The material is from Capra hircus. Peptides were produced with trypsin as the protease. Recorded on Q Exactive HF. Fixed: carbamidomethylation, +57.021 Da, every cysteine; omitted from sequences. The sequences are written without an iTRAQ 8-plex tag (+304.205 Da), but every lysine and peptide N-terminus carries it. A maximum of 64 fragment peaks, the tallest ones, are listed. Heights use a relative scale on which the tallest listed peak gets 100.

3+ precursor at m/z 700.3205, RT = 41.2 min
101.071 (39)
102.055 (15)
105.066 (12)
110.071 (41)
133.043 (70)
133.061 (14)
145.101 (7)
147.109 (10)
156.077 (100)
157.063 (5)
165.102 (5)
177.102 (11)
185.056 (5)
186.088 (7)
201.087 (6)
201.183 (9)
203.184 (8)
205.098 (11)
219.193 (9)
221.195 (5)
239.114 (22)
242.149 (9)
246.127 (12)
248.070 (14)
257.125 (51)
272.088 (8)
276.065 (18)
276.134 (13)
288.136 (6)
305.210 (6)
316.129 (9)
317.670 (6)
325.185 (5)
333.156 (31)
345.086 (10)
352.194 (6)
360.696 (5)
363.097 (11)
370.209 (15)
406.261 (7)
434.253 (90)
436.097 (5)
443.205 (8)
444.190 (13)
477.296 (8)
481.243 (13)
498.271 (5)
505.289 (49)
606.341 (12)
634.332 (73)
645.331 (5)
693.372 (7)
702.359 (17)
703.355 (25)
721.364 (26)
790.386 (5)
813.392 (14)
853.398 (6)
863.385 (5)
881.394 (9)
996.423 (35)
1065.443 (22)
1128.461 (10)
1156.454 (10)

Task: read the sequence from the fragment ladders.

The uncharged mass of the precursor at m/z 700.3205 (3+) is 2097.940 Da.

y ladder (C-terminus first), start = water + proton (19.018):
y1 156.077: +137.059 = H
y2 257.125: +101.048 = T
y3 370.209: +113.084 = L/I
y4 498.271: +128.062 = Q
y5 645.331: +147.060 = F
y6 702.359: +57.028 = G
From the end of the y ladder to the whole peptide (MH+): 1396.59 = a gap, left open

b series, read from the N-terminus, beginning at a proton (1.007):
b1 434.253: +433.246 = E with the terminal +304.21
b2 505.289: +71.036 = A
b3 634.332: +129.043 = E
b4 721.364: +87.032 = S
b5 881.394: +160.030 = C(+57.02)
b6 996.423: +115.029 = D
b7 1156.454: +160.031 = C(+57.02)

b 1156.454 plus y 702.359 differs from the neutral mass plus two protons by 241.14 = tentatively L/I + Q, order unknown

So far the sequence reads EAESCDC[241.14 Da]GFQLTH, with masses in place of the unread parts. Any L could be I.

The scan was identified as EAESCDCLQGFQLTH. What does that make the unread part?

241.14 = LQ (calculated 241.143)
Its calculated mass is 2097.940 Da, and the precursor gives 2097.940.

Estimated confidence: 0.99
Fragment ions: 156.08 (y1), 257.13 (y2), 370.21 (y3), 498.27 (y4), 645.33 (y5), 702.36 (y6), 434.25 (b1), 505.29 (b2), 634.33 (b3), 721.36 (b4), 881.39 (b5), 996.42 (b6), 1156.45 (b7), 239.11 (y2-H2O), 352.19 (y3-H2O), 481.24 (y4-NH3), 813.39 (y7-NH3), 703.36 (b4-H2O), 863.39 (b5-H2O), 406.26 (a1), 477.30 (a2), 606.34 (a3), 693.37 (a4), 853.40 (a5), 1128.46 (a7), 177.10 (GF-CO internal), 186.09 (QG internal), 201.09 (AE internal), 205.10 (GF internal), 242.15 (LQ internal), 248.07 (SC internal), 276.07 (CD internal), 276.13 (FQ internal), 333.16 (QGF internal), 345.09 (SCD-H2O internal), 363.10 (SCD internal), 436.10 (CDC internal), 101.07 (Imm-Q), 102.06 (Imm-E), 110.07 (Imm-H), 133.04 (Imm-C(cam)), 305.21 (cleaved tag)